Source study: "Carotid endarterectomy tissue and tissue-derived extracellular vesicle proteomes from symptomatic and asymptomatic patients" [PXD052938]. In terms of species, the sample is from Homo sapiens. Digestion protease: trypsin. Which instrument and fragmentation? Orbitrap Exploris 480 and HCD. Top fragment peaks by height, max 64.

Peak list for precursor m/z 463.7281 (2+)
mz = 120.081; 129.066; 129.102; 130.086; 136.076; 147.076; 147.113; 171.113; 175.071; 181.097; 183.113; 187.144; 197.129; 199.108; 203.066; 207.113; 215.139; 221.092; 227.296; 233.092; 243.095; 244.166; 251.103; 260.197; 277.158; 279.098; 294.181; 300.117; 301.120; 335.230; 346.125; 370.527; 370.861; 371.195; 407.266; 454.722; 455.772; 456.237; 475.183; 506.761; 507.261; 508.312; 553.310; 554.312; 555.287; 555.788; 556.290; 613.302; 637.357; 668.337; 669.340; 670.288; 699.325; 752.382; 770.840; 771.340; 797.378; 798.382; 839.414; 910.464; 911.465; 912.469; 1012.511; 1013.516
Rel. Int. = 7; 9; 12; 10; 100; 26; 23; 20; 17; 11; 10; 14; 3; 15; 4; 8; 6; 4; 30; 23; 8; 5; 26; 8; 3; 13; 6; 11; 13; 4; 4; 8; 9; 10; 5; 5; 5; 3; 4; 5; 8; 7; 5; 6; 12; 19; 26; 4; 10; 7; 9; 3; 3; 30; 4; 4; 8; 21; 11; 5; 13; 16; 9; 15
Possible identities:
  SSDETFLK (near certain, 99%)
Mods: none
Formula: C40H63N9O16
Calculated monoisotopic mass: 925.4393 Da
Mass error: +2.6 ppm
Share of listed intensity explained: 23%
Cleavages seen: 7 of 7
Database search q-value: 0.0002
Protein: Transmembrane glycoprotein NMB (GPNMB, Q14956)
Protein positions: 250-257
Organism: Homo sapiens
Order not fixed by the main ion series: none
Annotation:
* 147.113 = y1+
* 260.197 = y2+
* 407.266 = y3+
* 508.312 = y4+
* 637.357 = y5+
* 752.382 = y6+
* 839.414 = y7+
* 175.071 = b2+
* 129.102 = y1-H2O+
* 130.086 = y1-NH3+
* 147.076 = a2+
* 454.722 = p-H2O++
* 346.125 = int(DET)
* 120.081 = F immonium